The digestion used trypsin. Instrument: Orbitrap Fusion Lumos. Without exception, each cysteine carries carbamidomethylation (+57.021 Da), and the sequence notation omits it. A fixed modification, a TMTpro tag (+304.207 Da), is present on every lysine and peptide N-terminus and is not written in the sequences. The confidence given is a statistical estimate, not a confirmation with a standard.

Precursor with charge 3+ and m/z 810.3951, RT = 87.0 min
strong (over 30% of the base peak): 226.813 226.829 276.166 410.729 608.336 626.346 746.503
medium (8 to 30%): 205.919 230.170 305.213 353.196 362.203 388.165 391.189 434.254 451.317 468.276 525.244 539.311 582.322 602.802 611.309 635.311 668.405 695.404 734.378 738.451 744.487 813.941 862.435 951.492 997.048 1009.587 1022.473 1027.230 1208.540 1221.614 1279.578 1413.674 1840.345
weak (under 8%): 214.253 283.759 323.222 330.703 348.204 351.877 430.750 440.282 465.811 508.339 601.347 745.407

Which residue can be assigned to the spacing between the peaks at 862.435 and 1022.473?
The gap comes to 160.038. The residue that fits is cysteine (C) with carbamidomethylation, residue mass 160.031.

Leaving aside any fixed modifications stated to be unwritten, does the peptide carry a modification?
No, nothing to report.

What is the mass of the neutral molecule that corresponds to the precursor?
By the relation M = (m/z − 1.00728) × 3, M is 2428.163 Da.

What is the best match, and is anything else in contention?
YASPPMAQAWCQVMLDTR, 0.99

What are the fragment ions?
276.166 y2; 305.213 whole tag; 391.189 y3; 440.282 a1; 468.276 b1; 525.244 int(PPMAQ); 539.311 b2; 608.336 b3-H2O; 626.346 b3; 635.311 y5; 734.378 y6; 862.435 y7; 951.492 b6; 1022.473 y8; 1208.540 y9; 1221.614 b9; 1279.578 y10